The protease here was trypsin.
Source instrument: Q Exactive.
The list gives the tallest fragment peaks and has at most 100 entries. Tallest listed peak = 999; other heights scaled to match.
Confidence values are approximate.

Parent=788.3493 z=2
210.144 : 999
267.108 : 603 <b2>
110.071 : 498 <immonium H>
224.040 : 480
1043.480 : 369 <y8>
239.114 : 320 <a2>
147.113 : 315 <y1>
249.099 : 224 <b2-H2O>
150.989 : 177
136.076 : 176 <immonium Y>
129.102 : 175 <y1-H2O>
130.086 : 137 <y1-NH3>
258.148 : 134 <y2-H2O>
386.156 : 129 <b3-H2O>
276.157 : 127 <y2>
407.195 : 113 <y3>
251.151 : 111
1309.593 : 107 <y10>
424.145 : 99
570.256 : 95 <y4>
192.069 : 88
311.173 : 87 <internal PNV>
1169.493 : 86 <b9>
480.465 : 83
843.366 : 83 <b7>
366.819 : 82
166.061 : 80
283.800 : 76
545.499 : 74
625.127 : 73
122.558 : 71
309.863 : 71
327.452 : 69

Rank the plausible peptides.
HEHEPNVYYMEK, near certain

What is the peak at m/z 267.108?
m/z 267.108 is labelled b2, which refers to the first 2 residues (HE), charge 1+.